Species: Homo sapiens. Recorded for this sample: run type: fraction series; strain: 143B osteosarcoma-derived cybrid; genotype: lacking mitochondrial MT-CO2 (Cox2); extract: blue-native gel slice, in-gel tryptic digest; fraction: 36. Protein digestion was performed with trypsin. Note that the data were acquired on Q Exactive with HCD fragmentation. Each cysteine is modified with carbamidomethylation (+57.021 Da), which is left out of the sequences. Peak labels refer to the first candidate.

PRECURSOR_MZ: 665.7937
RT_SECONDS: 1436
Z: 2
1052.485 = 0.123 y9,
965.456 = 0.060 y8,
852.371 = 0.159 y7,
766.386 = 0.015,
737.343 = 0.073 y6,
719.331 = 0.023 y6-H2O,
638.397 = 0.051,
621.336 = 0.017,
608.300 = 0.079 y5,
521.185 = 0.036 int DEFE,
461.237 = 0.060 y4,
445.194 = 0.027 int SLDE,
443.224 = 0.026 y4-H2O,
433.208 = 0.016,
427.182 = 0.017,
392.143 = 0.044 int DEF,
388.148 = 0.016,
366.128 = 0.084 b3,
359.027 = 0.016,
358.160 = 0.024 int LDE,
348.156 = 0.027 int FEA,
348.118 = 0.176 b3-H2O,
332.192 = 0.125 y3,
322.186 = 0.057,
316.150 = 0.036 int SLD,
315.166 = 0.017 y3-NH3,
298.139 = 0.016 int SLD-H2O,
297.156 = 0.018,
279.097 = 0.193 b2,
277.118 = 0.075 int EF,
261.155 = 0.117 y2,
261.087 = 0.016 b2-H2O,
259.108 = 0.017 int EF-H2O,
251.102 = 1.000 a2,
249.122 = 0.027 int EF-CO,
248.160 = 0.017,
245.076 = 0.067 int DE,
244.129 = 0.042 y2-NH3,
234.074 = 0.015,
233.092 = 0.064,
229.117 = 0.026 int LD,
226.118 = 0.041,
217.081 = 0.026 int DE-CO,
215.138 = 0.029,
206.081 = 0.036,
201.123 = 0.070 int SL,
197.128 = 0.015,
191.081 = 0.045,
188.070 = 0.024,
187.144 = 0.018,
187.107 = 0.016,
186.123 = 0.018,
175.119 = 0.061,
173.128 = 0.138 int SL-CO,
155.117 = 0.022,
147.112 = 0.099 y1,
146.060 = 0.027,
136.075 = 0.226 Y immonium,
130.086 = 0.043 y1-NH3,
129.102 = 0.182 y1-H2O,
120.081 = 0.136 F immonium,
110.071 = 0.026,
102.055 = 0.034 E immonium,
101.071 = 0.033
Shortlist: {"DYSLDEFEANK": "99%"}
PTMs: none
Chemical formula: C58H83N13O23
Monoisotopic mass: 1329.5725 Da
Precursor mass error: +0.3 ppm
Backbone bonds with an ion: 9 of 10
Protein's organism: Homo sapiens